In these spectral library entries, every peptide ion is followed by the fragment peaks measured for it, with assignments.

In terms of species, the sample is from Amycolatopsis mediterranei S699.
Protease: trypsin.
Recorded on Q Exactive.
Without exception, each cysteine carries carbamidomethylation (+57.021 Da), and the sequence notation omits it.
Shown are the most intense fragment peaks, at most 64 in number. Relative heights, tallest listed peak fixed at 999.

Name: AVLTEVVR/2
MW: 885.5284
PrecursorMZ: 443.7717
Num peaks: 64
70.066 129
72.081 661 imm(V)
74.061 115 imm(T)
84.045 46 imm(E-H2O)
84.081 47
86.097 766 imm(L/I)
101.071 41
102.055 42 imm(E)
110.071 73
120.081 54
129.102 69
132.102 16
136.076 22
142.122 14
143.118 999 a2
147.113 14
157.133 48
158.091 16 y1-NH3
159.076 16
171.112 422 b2
175.119 201 y1
178.054 18
185.165 72 internal VL-CO
187.144 89 internal LT-CO
197.128 72 internal LT-H2O
201.123 14
203.139 54
208.083 53
213.160 17 internal VL
214.155 88
215.138 69 internal LT
224.139 21
239.175 17
242.149 57
251.150 39
257.161 40 y2-NH3
258.144 24
272.171 149
274.186 63 y2
284.196 19 b3
286.140 18
305.159 20
322.186 23
326.171 17
349.711 37 y6-H2O++
373.255 130 y3
399.246 20 y7-H2O++
423.234 58
426.271 71
492.253 21
500.282 19
502.298 290 y4
524.281 65
525.214 15
559.315 18
591.314 22
600.359 17
603.345 690 y5
613.326 39
639.304 54
659.370 17
673.362 17
698.420 89 y6-H2O
716.429 720 y6
Confidence: almost certain